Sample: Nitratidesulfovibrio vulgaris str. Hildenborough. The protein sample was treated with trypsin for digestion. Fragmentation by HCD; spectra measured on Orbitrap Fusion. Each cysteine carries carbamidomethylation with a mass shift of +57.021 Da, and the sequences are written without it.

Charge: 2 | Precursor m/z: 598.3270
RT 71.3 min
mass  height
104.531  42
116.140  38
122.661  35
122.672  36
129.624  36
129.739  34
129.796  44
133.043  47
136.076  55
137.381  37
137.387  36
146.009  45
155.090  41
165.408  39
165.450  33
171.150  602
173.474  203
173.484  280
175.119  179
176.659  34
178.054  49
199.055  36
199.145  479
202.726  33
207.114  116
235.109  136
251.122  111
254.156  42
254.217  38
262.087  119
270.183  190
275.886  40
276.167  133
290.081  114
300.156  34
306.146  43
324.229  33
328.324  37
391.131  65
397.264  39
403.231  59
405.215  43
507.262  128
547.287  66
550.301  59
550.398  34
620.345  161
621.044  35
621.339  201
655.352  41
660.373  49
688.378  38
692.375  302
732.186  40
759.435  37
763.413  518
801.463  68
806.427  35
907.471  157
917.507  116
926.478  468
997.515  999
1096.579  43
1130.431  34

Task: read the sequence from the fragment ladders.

With a charge of 2+, the precursor at m/z 598.3270 amounts to 1194.639 Da as a neutral molecule.

y series from the C-terminal end, starting value H2O + H+ (19.018):
y1 175.119: +156.101 = R
y3 403.231: +228.112 = a gap that may be D + L/I, or E + V, or M + P (this step gives no order)
y4 550.301: +147.070 = F
y5 621.339: +71.038 = A
y6 692.375: +71.036 = A
y7 763.413: +71.038 = A
y8 926.478: +163.065 = Y
y9 997.515: +71.037 = A
y10 1096.579: +99.064 = V
Going from the last y ion to the whole peptide (MH+): 99.07 = V

b series | from N-terminus | start H+ (1.007):
b2 199.145: +198.138 = perhaps V + V
b3 270.183: +71.038 = A

Putting the steps together: VVAYAAAF<228.112>R. This is not a full sequence.

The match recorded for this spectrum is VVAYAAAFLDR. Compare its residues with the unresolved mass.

The gap of 228.112 is LD, calculated 228.111.
Calculated mass 1194.640 Da; observed 1194.639 Da.

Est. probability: 0.99
Peaks accounted for: 175.119 is y1, 403.231 is y3, 550.301 is y4, 621.339 is y5, 692.375 is y6, 763.413 is y7, 926.478 is y8, 997.515 is y9, 1096.579 is y10, 199.145 is b2, 270.183 is b3, 171.150 is a2, 207.114 is int. AY-CO, 235.109 is int. AY, 306.146 is int. AYA, 405.215 is int. VAYA, 136.076 is immonium Y
Probably co-isolated: CETWLSCLK/2 at m/z 598.78, with 290.081 is b2, 391.131 is b3, 507.262 is y4, 620.345 is y5, 806.427 is y6, 907.471 is y7